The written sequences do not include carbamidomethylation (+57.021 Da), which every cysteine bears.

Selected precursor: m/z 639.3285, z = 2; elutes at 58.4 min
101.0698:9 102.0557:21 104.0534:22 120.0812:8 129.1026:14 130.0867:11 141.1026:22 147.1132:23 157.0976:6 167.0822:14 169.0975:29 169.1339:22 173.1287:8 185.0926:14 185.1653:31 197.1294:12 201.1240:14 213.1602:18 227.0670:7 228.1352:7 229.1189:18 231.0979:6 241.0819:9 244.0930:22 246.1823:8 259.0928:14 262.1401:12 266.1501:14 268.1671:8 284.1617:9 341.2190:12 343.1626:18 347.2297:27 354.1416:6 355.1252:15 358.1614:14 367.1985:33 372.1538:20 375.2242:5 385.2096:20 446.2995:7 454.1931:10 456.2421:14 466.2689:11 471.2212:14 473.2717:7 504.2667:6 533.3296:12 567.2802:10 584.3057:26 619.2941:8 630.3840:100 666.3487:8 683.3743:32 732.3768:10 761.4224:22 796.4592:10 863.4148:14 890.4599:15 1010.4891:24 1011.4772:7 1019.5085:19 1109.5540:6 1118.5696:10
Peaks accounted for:
- imm E, 102.06
- imm M, 104.05
- imm F, 120.08
- y1-H2O, 129.10
- y1-NH3, 130.09
- a2, 141.10
- y1, 147.11
- b2, 169.10
- y2, 262.14
- b3, 268.17
- int. IDE, 358.16
- y3, 375.22
- y4, 504.27
- y5, 619.29
- y6, 732.38
- y7, 863.41
- y8, 1010.49
- y9, 1109.55
Proposed sequence: APVFMIDEIDK [0.99]
Modified residues: none
Molecular formula: C58H92N12O18S
Calculated monoisotopic mass: 1276.6373 Da
Mass error: +4.0 ppm
Matched intensity: 26%
From protein: Lon protease (lon, A0AA87NS96)
Neutral mass: 1276.642 Da
Stretches of unproven order: A1-P2
Apparently also in the isolation window: LVQDQVLVEEMPSVTVK [z=3] - b2 213.16, y2 246.18, b3 341.22, y3 347.23, y4 446.30, b4 456.24, y5 533.33, b5 584.31, y6 630.38, b6 683.37, y7 761.42, b7 796.46, y8 890.46, y9 1019.51

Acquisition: Sample details: material: cell pellet. Proteolysis was carried out with trypsin. Data acquired on Q Exactive.